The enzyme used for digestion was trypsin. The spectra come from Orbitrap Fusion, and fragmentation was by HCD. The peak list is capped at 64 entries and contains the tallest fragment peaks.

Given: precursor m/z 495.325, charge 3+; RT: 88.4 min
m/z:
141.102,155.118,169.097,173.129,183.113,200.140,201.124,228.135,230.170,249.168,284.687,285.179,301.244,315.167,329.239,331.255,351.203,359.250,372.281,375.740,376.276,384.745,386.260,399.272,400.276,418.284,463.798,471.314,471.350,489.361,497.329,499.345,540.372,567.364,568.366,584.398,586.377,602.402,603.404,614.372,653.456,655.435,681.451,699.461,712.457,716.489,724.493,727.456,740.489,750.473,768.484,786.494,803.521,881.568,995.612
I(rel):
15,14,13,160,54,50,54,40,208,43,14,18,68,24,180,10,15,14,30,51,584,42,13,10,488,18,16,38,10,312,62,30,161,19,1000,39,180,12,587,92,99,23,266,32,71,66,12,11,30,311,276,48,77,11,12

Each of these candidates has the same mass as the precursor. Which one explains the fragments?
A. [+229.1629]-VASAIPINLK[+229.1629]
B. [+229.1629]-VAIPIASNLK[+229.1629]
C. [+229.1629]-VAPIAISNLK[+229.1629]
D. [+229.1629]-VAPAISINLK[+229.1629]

Option D. Totals of matched b and y ions: 9 for A, 7 for B, 10 for C and 13 for D.

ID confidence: near certain
Identified fragments: int AP-28 = 141.102 | int AP = 169.097 | int IS-28 = 173.129 | int IS-18 = 183.113 | int IN-28 = 200.140 | int IS = 201.124 | int IN = 228.135 | tag ion = 230.170 | a1 = 301.244 | int SIN = 315.167 | b1 = 329.239 | y1-17 = 359.250 | a2 = 372.281 | y1 = 376.276 | b2 = 400.276 | y2-18 = 471.350 | y2 = 489.361 | b3 = 497.329 | a4 = 540.372 | b4 = 568.366 | y3-17 = 586.377 | y3 = 603.404 | a5 = 653.456 | b5 = 681.451 | y4-17 = 699.461 | y4 = 716.489 | a6 = 740.489 | b6-18 = 750.473 | b6 = 768.484 | y5-17 = 786.494 | y5 = 803.521 | b7 = 881.568 | b8 = 995.612